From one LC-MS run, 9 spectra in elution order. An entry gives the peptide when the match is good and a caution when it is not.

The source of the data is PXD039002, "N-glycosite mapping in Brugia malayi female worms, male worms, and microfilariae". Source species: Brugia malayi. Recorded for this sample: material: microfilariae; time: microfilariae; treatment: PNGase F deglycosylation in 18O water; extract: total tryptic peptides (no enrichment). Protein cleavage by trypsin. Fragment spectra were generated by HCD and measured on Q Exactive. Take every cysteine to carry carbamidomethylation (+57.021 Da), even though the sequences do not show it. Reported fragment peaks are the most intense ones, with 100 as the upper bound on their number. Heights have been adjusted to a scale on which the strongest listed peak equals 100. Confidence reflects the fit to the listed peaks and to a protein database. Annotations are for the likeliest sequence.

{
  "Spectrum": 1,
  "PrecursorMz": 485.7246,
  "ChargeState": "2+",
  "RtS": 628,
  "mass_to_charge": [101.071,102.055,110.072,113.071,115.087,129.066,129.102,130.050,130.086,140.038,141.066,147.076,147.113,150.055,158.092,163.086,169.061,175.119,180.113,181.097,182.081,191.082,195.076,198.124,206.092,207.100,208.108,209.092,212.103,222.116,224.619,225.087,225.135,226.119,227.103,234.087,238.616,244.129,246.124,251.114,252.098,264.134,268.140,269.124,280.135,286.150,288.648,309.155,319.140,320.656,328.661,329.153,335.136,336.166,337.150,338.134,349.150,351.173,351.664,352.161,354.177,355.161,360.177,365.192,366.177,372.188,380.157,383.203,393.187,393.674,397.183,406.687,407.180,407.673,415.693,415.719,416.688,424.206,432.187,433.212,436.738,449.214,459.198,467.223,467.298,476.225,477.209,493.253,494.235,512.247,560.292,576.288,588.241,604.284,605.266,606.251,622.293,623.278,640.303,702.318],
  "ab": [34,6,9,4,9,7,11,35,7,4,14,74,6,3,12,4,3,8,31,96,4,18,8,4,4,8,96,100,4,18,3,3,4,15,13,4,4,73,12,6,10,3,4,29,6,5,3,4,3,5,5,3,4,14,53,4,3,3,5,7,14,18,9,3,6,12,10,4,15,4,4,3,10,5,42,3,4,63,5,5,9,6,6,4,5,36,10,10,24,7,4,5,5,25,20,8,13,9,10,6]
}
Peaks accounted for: none made
Putative peptide: no peptide assigned
Measured neutral mass: 969.435 Da

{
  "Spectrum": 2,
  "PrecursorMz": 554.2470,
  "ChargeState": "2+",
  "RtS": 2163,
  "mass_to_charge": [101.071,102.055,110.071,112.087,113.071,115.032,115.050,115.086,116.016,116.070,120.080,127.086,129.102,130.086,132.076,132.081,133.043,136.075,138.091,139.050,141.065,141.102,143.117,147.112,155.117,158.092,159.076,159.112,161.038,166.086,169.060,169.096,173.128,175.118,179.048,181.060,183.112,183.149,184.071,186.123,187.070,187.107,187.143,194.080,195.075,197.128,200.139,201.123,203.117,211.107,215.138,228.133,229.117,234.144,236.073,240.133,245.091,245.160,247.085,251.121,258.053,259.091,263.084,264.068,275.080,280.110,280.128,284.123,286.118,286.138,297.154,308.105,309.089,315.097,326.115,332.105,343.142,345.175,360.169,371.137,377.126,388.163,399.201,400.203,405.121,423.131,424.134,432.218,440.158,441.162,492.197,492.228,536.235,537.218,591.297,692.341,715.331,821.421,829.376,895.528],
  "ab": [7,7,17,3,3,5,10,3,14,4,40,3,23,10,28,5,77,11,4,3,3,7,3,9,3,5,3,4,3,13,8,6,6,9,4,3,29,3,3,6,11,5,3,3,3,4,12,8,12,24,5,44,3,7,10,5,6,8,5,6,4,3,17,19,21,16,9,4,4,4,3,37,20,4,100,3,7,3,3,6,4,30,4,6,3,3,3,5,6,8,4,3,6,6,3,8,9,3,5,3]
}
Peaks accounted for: {"101.071": "immonium Q", "102.055": "immonium E", "112.087": "immonium R-NH3", "120.080": "immonium F", "158.092": "y1-NH3", "175.118": "y1", "251.121": "a2", "432.218": "y3", "715.331": "y6", "829.376": "y7"}
Putative peptide: FMNPADQER (0.30)
Measured neutral mass: 1106.479 Da

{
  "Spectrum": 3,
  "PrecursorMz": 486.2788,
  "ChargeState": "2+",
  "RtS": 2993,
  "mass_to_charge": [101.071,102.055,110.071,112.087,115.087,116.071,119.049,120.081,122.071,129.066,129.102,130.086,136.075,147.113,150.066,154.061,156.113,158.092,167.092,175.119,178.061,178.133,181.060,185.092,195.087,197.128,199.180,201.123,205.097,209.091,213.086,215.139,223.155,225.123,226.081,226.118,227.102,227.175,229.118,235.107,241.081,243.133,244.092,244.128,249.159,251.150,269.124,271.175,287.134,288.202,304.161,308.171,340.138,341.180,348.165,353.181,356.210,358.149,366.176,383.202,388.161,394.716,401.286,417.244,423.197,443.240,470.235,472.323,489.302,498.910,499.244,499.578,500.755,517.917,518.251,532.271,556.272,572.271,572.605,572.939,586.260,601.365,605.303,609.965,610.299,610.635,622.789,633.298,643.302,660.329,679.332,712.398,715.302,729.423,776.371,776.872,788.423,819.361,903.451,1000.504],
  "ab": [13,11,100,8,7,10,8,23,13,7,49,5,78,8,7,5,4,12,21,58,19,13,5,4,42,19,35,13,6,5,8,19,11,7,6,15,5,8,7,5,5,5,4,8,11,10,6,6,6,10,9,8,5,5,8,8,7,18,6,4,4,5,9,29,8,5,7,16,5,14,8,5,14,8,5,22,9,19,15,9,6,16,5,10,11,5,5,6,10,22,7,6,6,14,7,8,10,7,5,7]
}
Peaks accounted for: {"101.071": "immonium Q", "102.055": "a1", "112.087": "immonium R-NH3", "158.092": "y1-NH3", "175.119": "y1", "215.139": "a2", "225.123": "b2-H2O", "243.133": "b2", "271.175": "y2-NH3", "288.202": "y2", "353.181": "b3-H2O", "356.210": "y6-H2O 2+", "401.286": "y3", "472.323": "y4", "601.365": "y5", "712.398": "y6-NH3", "729.423": "y6"}
Putative peptide: ELQEALLR (0.95)
PTMs: none; Molecular formula: C42H74N12O14; Matched intensity: 18%; From protein: Bm7212 (bma-cand-1, A0A0K0JRD2); Protein positions: 172-179; Measured neutral mass: 970.543 Da
Probably co-isolated: ILYGHLDEPDKQDIER/4 at m/z 486.00, with b2 227.175, y2 304.161, y3 417.244, y4 532.271, y5 660.329, y6 788.423, y7 903.451, y8 1000.504

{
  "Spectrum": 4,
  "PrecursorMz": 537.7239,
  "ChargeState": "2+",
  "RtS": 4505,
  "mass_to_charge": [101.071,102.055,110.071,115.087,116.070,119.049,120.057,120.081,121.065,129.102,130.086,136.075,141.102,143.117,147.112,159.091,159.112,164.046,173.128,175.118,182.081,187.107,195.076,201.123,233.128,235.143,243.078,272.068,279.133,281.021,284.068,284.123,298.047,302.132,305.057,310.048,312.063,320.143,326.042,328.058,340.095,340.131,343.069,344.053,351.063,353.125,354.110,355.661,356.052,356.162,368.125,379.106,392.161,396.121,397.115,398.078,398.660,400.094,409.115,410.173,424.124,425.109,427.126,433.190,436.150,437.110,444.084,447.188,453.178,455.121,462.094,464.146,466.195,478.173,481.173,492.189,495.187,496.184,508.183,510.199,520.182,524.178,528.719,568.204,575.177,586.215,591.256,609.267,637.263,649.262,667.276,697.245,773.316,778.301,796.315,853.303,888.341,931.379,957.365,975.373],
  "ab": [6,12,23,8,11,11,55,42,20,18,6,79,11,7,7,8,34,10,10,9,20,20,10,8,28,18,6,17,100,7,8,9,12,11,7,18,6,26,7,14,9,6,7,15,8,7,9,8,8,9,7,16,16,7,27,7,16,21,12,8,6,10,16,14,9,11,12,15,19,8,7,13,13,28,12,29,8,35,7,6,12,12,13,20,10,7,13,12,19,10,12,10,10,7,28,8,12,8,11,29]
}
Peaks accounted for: none made
Putative peptide: no confident match
Measured neutral mass: 1073.433 Da

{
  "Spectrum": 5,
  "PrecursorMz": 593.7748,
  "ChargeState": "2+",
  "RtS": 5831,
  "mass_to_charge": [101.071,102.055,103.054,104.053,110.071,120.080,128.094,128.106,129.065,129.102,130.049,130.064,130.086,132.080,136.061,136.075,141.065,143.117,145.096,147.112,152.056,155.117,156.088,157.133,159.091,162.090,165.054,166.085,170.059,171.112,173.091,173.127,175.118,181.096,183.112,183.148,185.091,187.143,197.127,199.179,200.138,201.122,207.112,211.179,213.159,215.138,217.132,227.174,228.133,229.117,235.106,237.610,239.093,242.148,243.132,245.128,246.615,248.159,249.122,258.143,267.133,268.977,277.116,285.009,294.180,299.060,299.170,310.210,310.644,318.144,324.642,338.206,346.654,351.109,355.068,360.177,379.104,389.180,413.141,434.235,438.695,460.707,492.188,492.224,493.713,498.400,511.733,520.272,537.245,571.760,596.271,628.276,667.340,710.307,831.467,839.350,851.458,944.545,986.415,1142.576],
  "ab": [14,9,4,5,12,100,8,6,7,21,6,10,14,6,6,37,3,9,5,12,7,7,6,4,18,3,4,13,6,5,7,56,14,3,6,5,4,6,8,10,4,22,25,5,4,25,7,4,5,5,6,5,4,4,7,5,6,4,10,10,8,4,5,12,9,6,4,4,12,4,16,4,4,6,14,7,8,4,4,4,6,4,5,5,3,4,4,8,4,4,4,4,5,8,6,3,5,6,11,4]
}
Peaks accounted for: {"102.055": "immonium E", "120.080": "immonium F", "129.102": "y1-H2O", "130.086": "y1-NH3", "147.112": "y1", "159.091": "immonium W", "173.127": "a2", "183.112": "b2-H2O", "201.122": "b2", "294.180": "y2", "346.654": "y5-H2O 2+", "493.713": "y7 2+", "710.307": "y5", "839.350": "y6", "986.415": "y7"}
Putative peptide: SLFEWDDFK (0.70)
Measured neutral mass: 1185.535 Da

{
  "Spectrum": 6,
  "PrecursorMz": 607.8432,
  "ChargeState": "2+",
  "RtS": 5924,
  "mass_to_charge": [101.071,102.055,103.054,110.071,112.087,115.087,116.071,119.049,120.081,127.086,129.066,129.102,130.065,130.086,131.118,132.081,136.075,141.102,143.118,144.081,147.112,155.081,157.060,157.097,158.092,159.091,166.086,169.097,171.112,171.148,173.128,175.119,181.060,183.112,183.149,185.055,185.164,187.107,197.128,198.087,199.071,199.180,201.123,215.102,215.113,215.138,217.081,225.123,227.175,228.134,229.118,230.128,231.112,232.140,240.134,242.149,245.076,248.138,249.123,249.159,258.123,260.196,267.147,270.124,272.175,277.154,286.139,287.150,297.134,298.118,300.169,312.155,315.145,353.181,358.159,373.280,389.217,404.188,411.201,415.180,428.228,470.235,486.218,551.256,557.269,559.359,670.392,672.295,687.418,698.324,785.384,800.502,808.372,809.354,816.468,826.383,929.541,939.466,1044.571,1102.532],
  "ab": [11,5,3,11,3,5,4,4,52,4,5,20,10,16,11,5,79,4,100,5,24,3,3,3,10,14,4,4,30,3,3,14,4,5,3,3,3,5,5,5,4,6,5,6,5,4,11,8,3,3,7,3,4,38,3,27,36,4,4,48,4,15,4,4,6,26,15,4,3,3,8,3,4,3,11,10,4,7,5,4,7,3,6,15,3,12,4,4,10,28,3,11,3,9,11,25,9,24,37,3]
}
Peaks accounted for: none made
Putative peptide: none found
Measured neutral mass: 1213.672 Da
Some peaks fit a peptide that may have been co-isolated: LYIQFFGDGR/2 at m/z 608.31, with y1 175.119, y2 232.140, b2 277.154, y4 404.188, y5 551.256, y6 698.324, y7 826.383, y8 939.466, y9 1102.532

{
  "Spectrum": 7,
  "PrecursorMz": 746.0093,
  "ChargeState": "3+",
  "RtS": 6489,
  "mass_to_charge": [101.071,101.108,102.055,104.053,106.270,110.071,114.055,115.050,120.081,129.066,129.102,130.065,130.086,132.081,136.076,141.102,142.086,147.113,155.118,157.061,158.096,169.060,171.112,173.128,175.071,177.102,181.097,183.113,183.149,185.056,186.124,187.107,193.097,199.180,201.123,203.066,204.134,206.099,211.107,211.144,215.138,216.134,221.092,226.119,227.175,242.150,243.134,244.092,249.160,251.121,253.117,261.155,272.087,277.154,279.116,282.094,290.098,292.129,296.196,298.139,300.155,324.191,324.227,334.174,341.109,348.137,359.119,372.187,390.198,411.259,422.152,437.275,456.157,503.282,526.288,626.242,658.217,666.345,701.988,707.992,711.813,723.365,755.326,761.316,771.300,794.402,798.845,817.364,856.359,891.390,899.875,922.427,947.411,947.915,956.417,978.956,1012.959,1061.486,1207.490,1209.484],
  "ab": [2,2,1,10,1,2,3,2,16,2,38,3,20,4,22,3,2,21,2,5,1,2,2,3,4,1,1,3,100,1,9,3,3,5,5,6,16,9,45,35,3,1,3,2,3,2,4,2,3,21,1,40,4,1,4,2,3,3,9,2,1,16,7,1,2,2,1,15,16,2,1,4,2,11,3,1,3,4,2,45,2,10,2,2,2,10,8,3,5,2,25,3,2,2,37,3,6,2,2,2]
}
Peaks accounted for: none made
Putative peptide: unknown
Measured neutral mass: 2235.006 Da

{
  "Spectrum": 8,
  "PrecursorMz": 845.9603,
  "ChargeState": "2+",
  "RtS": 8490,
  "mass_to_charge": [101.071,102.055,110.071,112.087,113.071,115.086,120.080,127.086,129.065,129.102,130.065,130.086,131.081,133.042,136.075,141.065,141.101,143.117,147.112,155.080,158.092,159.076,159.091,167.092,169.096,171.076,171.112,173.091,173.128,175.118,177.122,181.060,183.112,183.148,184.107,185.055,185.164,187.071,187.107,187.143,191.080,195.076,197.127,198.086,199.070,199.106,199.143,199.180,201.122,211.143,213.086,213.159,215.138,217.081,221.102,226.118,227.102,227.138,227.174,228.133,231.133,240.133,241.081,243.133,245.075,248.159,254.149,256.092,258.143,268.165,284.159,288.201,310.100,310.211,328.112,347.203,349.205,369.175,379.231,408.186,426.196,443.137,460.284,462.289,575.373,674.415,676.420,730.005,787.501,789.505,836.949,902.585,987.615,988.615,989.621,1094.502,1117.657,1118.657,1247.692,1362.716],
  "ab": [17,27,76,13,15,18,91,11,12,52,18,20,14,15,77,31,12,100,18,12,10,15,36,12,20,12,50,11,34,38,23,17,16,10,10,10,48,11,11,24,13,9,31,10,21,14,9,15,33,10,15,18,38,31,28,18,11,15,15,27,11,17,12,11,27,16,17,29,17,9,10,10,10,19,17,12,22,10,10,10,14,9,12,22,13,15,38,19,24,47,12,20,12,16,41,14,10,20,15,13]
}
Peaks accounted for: none made
Putative peptide: unassigned
Measured neutral mass: 1689.906 Da

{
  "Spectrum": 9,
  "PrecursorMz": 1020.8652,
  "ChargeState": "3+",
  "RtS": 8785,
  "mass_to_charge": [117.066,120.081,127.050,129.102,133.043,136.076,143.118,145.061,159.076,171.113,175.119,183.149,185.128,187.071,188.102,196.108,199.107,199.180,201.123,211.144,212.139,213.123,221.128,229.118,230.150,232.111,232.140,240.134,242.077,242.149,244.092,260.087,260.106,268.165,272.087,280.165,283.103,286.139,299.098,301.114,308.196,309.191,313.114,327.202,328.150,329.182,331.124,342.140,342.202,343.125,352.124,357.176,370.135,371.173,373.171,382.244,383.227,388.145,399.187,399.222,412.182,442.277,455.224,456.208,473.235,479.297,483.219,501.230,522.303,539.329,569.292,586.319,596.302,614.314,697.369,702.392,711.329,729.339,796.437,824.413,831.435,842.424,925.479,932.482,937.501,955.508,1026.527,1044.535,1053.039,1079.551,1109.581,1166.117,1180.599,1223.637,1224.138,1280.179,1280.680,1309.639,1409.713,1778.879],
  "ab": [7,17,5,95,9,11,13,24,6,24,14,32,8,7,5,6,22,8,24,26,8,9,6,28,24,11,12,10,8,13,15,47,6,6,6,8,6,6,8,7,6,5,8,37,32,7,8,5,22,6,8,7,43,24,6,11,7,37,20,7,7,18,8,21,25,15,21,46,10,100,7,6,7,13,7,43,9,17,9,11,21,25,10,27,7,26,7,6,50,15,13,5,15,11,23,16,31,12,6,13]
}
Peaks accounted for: none made
Putative peptide: no confident match
Measured neutral mass: 3059.574 Da